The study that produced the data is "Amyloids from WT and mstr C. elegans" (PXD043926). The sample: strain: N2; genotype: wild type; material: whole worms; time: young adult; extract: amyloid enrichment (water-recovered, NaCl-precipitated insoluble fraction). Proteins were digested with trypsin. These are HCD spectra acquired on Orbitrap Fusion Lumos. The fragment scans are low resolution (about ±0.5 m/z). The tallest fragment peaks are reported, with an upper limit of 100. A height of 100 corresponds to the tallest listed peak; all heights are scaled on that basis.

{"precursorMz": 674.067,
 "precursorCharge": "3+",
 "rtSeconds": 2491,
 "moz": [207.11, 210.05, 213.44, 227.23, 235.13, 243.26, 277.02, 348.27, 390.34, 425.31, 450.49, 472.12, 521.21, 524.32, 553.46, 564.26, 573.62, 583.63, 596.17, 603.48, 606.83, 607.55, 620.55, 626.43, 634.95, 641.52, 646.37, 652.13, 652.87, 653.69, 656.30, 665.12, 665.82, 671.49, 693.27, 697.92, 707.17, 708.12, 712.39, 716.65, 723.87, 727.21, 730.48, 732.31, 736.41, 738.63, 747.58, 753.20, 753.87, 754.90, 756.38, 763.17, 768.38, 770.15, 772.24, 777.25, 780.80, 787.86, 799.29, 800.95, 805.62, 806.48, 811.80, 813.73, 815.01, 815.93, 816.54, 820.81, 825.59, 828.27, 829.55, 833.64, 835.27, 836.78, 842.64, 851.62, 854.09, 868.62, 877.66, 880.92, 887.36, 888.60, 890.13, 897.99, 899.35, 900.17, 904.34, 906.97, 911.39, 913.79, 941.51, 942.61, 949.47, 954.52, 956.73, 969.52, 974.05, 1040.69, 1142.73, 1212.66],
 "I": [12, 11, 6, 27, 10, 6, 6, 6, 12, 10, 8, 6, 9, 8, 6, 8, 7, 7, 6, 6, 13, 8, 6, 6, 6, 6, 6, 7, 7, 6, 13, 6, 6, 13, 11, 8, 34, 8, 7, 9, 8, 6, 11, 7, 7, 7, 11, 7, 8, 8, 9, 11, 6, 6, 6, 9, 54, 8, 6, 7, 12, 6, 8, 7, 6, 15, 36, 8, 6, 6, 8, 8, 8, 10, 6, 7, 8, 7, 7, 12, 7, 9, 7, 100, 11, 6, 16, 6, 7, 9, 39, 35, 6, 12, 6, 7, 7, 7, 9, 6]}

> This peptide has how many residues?
Length: 18 residues.

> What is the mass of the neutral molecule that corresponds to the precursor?
Evaluating 3 × (m/z − 1.00728) gives 2019.179 Da.

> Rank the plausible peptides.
{"LLYAFAEATVPKITIITR": "near certain"}

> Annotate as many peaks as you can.
227.23 (b2), 390.34 (b3), 521.21 (y9^2), 603.48 (y5), 606.83 (y11^2), 652.87 (b12^2), 671.49 (y12^2), 707.17 (y13^2), 716.65 (y6), 780.80 (y14^2), 815.93 (y15^2), 888.60 (y16-H2O^2), 897.99 (y16^2), 941.51 (y8), 954.52 (y17^2), 1040.69 (y9), 1212.66 (y11)

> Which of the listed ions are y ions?
y5, y6, y8, y9, y11, y12, y13, y14, y15, y16 and y17.

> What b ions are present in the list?
b2, b3 and b12.

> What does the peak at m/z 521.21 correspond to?
The signal at m/z 521.21 is annotated y9^2: the last 9 residues (VPKITIITR), charge 2+.

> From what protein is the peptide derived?
Propionyl-CoA carboxylase beta chain, mitochondrial (pccb-1, Q20676), residues 411 to 428.